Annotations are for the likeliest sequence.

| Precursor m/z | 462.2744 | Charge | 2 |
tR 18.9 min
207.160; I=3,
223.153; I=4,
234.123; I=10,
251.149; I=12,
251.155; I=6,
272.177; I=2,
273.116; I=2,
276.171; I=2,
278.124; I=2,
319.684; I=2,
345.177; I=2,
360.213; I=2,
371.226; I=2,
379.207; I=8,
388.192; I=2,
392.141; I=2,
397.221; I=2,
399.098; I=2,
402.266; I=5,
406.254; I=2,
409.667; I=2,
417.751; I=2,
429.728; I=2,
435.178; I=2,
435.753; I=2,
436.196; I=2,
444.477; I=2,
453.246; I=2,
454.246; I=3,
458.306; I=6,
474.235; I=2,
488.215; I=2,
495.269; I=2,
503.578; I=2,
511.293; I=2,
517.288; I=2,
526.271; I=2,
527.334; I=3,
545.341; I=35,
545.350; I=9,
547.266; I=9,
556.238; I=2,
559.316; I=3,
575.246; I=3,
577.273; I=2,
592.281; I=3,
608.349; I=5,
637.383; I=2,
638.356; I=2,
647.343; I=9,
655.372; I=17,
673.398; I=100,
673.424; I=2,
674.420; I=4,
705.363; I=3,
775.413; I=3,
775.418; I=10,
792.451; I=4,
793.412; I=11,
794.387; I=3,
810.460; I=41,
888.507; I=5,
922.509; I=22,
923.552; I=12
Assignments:
* 458.306 = y(4)
* 545.341 = y(5)
* 673.398 = y(6)
* 810.460 = y(7)
* 251.149 = b(2)
* 379.207 = b(3)
* 527.334 = y(5)-H2O
* 792.451 = y(7)-H2O
* 397.221 = y(7)-NH3++
* 223.153 = a(2)
* 273.116 = internal QSG
* 371.226 = internal SGLL
Match: LHQSGLLR
Est. probability: 99%
Also possible: none
Molecular formula: C40H70N14O11 | Error: -0.7 ppm | Intensity explained: 50% | Backbone bonds with an ion: 4 of 7 | Protein match: SapC family protein (CCNA_01052, A0A0H3C718) | Protein positions: 206-213 | Organism: Caulobacter vibrioides

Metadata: Species of origin: Caulobacter vibrioides NA1000. Experimental condition: strain: NA1000; material: whole cells. Protease for the digest: trypsin. What were the spectra measured on? timsTOF Pro.